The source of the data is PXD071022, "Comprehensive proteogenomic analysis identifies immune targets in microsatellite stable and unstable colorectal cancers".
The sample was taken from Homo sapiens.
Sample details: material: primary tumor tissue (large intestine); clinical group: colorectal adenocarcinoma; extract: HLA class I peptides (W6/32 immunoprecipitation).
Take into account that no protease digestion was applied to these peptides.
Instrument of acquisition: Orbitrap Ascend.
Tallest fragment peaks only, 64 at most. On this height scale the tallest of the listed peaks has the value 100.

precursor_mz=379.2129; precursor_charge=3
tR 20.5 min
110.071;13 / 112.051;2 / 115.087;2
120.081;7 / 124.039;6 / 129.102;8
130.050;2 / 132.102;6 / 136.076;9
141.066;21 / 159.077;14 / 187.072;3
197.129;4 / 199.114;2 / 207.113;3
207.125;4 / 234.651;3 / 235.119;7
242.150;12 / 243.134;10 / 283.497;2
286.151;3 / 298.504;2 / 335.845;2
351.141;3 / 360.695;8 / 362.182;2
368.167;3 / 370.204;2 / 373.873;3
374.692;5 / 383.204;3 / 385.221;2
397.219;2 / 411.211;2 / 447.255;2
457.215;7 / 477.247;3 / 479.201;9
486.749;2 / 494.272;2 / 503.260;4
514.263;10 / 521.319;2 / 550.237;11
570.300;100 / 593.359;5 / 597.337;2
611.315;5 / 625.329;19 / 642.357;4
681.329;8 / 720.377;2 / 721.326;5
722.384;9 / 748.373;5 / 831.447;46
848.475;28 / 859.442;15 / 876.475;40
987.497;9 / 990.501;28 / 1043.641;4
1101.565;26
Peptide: KERVEPHQL [almost certain]
Modifications: none; Theoretical neutral mass: 1134.6146 Da; Precursor error: +2.0 ppm; Intensity explained: 36%; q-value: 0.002; From protein: Alpha-tubulin N-acetyltransferase 1 (ATAT1, Q5SQI0); Location: 146-154; Observed mass: 1134.617 Da
Matched peaks:
110.071;13 = immonium H / 112.051;2 = unknown / 115.087;2 = unknown
120.081;7 = unknown / 124.039;6 = unknown / 129.102;8 = unknown
130.050;2 = unknown / 132.102;6 = y(1) / 136.076;9 = unknown
141.066;21 = unknown / 159.077;14 = unknown / 187.072;3 = unknown
197.129;4 = unknown / 199.114;2 = y(3)++ / 207.113;3 = unknown
207.125;4 = unknown / 234.651;3 = unknown / 235.119;7 = unknown
242.150;12 = y(2)-H2O / 243.134;10 = y(2)-NH3 / 283.497;2 = unknown
286.151;3 = unknown / 298.504;2 = unknown / 335.845;2 = unknown
351.141;3 = unknown / 360.695;8 = unknown / 362.182;2 = unknown
368.167;3 = unknown / 370.204;2 = unknown / 373.873;3 = unknown
374.692;5 = unknown / 383.204;3 = unknown / 385.221;2 = internal ERV
397.219;2 = y(3) / 411.211;2 = unknown / 447.255;2 = unknown
457.215;7 = unknown / 477.247;3 = y(4)-NH3 / 479.201;9 = unknown
486.749;2 = unknown / 494.272;2 = y(4) / 503.260;4 = unknown
514.263;10 = internal ERVE / 521.319;2 = unknown / 550.237;11 = unknown
570.300;100 = unknown / 593.359;5 = unknown / 597.337;2 = unknown
611.315;5 = unknown / 625.329;19 = b(5)-NH3 / 642.357;4 = b(5)
681.329;8 = unknown / 720.377;2 = unknown / 721.326;5 = unknown
722.384;9 = y(6) / 748.373;5 = unknown / 831.447;46 = unknown
848.475;28 = a(7) / 859.442;15 = b(7)-NH3 / 876.475;40 = b(7)
987.497;9 = b(8)-NH3 / 990.501;28 = y(8)-NH3 / 1043.641;4 = unknown
1101.565;26 = unknown